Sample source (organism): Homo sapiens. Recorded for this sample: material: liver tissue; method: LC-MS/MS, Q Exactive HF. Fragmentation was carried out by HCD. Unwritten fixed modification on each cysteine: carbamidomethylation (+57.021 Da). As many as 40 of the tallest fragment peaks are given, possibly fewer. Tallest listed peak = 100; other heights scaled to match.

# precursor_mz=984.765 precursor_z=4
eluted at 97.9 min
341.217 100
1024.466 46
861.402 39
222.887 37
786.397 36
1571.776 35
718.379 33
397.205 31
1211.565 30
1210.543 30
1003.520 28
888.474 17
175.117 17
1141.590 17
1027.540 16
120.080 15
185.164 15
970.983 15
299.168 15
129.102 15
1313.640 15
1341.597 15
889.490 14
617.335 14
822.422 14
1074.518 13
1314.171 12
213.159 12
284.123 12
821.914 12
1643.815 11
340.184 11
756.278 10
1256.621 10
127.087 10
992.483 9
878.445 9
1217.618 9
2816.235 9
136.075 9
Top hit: LVQLPLDSENSINTEEVINAIAPEKDVDGLTSINAGR as its M+1 isotope (prob. 85%)
PTMs: none
Matched peaks: b3 at 341.217, y15^2+ at 786.397, y15 at 1571.776, y7 at 718.379, y10 at 1003.520, y9 at 888.474, y1 at 175.117, y22^2+ at 1141.590, y20^2+ at 1027.540, a2 at 185.164, y19^2+ at 970.983, int(INA) at 299.168, y25^2+ at 1313.640, y6 at 617.335, y16^2+ M+1 at 822.422, b2 at 213.159, y16^2+ at 821.914, y24^2+ at 1256.621, y17^2+ at 878.445, y12 at 1217.618